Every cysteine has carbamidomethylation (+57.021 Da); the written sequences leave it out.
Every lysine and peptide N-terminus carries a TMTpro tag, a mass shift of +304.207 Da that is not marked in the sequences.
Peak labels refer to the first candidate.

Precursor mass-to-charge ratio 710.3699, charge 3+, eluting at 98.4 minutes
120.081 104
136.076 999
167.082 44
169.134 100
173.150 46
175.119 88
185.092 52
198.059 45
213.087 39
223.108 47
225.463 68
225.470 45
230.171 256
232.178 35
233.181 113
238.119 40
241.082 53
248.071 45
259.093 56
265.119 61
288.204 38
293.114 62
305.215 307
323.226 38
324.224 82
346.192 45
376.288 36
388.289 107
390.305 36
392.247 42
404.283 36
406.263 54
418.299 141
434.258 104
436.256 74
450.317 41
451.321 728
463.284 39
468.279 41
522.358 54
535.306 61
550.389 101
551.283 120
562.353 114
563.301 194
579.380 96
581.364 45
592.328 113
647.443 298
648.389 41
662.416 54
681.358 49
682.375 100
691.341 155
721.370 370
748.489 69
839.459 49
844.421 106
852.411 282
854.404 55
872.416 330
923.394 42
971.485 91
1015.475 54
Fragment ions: 451.32 (y1+ +K) | 550.39 (y2+ +V) | 647.44 (y3+ +P) | 324.22 (y3++) | 748.49 (y4+ +T) | 436.26 (b1+ +M) | 551.28 (b2+ +D) | 872.42 (b5+ +GTY) | 971.49 (b6+ +V) | 691.34 (b4-H2O+) | 854.40 (b5-H2O+) | 844.42 (a5+) | 248.07 (CS internal) | 265.12 (TY internal) | 136.08 (immonium Y) | 305.22 (whole tag)
Putative peptide: MDGTYVCSYTPVK
Probability: 99%
PTMs: only the fixed ones | Calculated mass: 2128.0830 Da | Precursor error: +2.3 ppm | Bonds covered: 8 of 12 | From protein: Filamin B (Flnb, A0A0G2JXT8) | Species: Rattus norvegicus | Order taken from the database: G3-Y5, C7-Y9

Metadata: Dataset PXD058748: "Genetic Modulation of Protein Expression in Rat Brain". Organism(s): Rattus norvegicus. Sample conditions: material: whole brain. Protein digestion was performed with trypsin. Peptides were fragmented with HCD and the spectra were recorded on Orbitrap Fusion.